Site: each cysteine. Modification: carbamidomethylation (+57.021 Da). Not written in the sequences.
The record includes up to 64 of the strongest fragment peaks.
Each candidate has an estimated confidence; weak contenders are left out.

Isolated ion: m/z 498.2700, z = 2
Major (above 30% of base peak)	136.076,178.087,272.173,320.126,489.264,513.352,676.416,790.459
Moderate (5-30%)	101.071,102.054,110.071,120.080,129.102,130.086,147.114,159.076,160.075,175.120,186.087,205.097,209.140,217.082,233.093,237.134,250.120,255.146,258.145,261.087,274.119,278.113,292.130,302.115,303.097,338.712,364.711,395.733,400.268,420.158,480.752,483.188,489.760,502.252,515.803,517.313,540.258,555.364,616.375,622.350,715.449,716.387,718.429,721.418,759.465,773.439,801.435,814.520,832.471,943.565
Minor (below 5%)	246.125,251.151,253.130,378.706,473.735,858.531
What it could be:
1. [+42.0106]-YNYLKPR (prob. 0.99)
Calculated mass: 994.5236 Da
Protein match: ATP synthase F(0) complex subunit e, mitochondrial (ATP5ME, P56385)
Protein positions: 30-36
Organism: Homo sapiens
Order not shown by the fragments: none
Labelled peaks: {"a1": 178.087, "y5": 676.416, "Y immonium": 136.076, "y4": 513.352, "y6": 790.459, "b2": 320.126, "y2": 272.173, "prec-H2O++": 489.264, "y3": 400.268, "y1": 175.120, "prec-NH3++": 489.760, "y6-NH3": 773.439, "b2-H2O": 302.115, "int NY": 278.113, "int NY-CO": 250.120, "y5++": 338.712, "a2": 292.130, "b3": 483.188, "b2-NH3": 303.097, "y6++": 395.733, "y2-NH3": 255.146}

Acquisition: Origin (species): Homo sapiens. Digestion: trypsin. Fragmentation mode: HCD.